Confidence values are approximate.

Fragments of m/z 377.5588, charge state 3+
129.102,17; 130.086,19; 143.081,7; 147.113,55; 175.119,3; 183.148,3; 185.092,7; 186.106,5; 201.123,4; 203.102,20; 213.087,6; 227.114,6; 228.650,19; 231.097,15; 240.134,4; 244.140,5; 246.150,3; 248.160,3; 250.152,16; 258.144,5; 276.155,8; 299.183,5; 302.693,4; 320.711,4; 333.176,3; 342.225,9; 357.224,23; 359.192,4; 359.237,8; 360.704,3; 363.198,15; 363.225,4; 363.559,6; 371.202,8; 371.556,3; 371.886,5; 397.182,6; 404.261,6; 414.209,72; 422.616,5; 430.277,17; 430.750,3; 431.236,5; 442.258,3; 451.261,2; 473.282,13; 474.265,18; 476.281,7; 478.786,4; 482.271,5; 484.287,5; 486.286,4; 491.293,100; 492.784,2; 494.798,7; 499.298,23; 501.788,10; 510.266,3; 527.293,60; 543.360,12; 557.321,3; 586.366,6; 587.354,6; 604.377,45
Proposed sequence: (+43.01)-VRDILSRTK
Match confidence: highly likely
Modified residues: carbamylation on the N-terminus
Elemental formula: C47H87N17O15
Calculated monoisotopic mass: 1129.6568 Da
Backbone bonds with an ion: 8 of 8
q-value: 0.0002
Residues whose order the peaks leave open: none
Peak assignments:
m/z 147.11: y1+
m/z 248.16: y2+
m/z 404.26: y3+
m/z 491.29: y4+
m/z 246.15: y4++
m/z 604.38: y5+
m/z 302.69: y5++
m/z 359.24: y6++
m/z 494.80: y8++
m/z 143.08: b1+
m/z 299.18: b2+
m/z 414.21: b3+
m/z 527.29: b4+
m/z 442.26: b7++
m/z 492.78: b8++
m/z 129.10: y1-H2O+
m/z 130.09: y1-NH3+
m/z 473.28: y4-H2O+
m/z 474.27: y4-NH3+
m/z 586.37: y5-H2O+
m/z 587.35: y5-NH3+
m/z 486.29: y8-NH3++
m/z 397.18: b3-NH3+
m/z 510.27: b4-NH3+
m/z 499.30: a4+
m/z 371.56: prec-H2O+++
m/z 371.89: prec-NH3+++
m/z 201.12: internal LS
m/z 244.14: internal SR
m/z 357.22: internal LSR

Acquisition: The proteins underwent trypsin digestion. Peptides were fragmented with HCD and the spectra were recorded on Orbitrap Exploris 480.